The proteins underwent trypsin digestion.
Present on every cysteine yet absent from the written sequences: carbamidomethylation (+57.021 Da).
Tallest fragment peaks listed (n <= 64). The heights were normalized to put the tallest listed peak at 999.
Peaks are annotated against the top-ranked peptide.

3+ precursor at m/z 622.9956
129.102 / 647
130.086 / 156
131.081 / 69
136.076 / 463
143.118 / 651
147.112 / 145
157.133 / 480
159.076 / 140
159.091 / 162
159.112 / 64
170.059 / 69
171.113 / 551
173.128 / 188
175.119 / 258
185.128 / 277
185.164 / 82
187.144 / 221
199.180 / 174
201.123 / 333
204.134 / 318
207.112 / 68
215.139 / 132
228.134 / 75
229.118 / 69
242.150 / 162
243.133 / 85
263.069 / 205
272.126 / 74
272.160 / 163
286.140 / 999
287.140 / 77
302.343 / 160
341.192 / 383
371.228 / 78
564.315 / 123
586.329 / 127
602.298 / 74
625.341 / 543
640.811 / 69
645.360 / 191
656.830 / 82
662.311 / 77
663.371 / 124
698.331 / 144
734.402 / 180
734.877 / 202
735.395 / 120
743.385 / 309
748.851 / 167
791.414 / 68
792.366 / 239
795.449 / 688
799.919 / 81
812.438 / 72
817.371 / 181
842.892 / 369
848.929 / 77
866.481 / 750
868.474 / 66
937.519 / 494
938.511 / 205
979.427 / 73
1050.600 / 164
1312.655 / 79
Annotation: 147.112: y1 +K | 204.134: y2 +G | 341.192: y3 +H | 625.341: y6 +GNI | 795.449: y8 +GI | 866.481: y9 +A | 937.519: y10 +A | 1050.600: y11 +L | 1312.655: y13 +DM(ox) | 656.830: y13²⁺ | 734.877: y15²⁺ +GV | 791.414: y16²⁺ +L | 848.929: y17²⁺ +D | 171.113: b2 +VA | 286.140: b3 +D | 817.371: b8 | 129.102: y1-H2O | 130.086: y1-NH3 | 143.118: a2 | 157.133: internal-LA-CO | 185.128: internal-LA | 201.123: internal-DL-CO | 228.134: internal-NI | 229.118: internal-DL | 242.150: internal-AGI | 263.069: internal-DM(ox)
Ranked matches: {"VADLGVDM(ox)LAAGIGNIHGK": "very strong, 99%"}
Mass error: -1.0 ppm
Matched intensity: 61%
Bonds covered: 12 of 18